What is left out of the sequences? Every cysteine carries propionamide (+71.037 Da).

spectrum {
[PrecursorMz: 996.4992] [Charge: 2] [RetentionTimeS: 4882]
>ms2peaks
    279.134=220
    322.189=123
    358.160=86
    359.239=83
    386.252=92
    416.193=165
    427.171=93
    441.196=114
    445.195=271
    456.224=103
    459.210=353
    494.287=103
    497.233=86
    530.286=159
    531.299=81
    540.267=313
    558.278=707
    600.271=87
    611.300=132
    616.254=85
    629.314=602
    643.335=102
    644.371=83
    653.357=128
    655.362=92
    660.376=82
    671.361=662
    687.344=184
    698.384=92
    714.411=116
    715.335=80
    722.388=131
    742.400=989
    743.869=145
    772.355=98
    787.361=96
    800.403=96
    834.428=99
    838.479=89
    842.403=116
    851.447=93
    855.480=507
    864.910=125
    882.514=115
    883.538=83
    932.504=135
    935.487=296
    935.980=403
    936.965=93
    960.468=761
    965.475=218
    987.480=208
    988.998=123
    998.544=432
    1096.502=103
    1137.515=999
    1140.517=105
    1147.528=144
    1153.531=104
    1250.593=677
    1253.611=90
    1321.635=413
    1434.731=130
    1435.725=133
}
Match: LSEEVLALN(+0.98)GDQTEGIFR (85%); or something else (15%)
Mods: deamidation on N9
Elemental formula: C86H138N22O32
Theoretical neutral mass: 1990.9848 Da
Precursor mass error: -0.5 ppm
Share of listed intensity explained: 53%
Bond coverage: 8 of 17
Protein match: Rho GTPase-activating protein 39 (ARHGAP39, Q9C0H5)
Residues: 915-932
Order not fixed by the main ion series: L1-E4, N9-G10, D11-Q12, T13-I16, F17-R18
Explained peaks:
y2	322.189
EEV internal	358.160
b4-H2O	441.196
SEEV internal	445.195
b4	459.210
a5	530.286
b5-H2O	540.267
b5	558.278
b6-H2O	653.357
b6	671.361
y6	722.388
b7	742.400
b8	855.480
y8	965.475
parent-H2O++	987.480
y10	1137.515
y11	1250.593
b12-NH3	1253.611
y12	1321.635
y13	1434.731
y13 M+1	1435.725

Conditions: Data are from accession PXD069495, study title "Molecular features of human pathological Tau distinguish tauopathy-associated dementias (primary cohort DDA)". Species of origin: Homo sapiens. Conditions of this sample: material: cerebral cortex; clinical group: chronic traumatic encephalopathy; extract: sarkosyl-insoluble fraction. The protease used was trypsin. Recorded on timsTOF Pro.